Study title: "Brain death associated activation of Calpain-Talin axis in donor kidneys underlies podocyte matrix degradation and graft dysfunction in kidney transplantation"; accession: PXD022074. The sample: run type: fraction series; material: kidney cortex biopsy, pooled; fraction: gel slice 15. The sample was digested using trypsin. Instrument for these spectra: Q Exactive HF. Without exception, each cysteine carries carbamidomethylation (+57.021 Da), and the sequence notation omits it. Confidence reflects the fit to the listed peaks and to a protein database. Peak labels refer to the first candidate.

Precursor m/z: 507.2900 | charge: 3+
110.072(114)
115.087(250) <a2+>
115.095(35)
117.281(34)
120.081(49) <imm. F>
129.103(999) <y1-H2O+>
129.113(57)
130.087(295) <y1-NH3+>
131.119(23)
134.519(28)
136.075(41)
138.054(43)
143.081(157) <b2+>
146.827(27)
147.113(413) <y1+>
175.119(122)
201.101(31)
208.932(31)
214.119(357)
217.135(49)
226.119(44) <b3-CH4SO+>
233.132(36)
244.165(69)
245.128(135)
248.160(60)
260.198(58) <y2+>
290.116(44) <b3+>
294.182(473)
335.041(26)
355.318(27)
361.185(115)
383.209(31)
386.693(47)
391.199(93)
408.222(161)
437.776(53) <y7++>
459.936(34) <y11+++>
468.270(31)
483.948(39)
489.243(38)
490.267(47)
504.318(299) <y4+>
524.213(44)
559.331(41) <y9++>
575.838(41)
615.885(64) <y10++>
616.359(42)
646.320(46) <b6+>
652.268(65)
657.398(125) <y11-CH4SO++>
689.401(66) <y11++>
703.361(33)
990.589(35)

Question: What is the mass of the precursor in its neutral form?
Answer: 1518.848 Da; that is (m/z − 1.00728) times 3.

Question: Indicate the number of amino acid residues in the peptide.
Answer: Number of residues: 13.

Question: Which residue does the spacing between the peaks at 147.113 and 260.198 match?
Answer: Between the peaks lies a gap of 113.085, matching leucine or isoleucine (L/I), for which the residue mass is 113.084.

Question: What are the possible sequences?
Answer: AAM[Oxidation]LKDNKKPFIK
Assignment confidence: fairly high
Close rivals: none found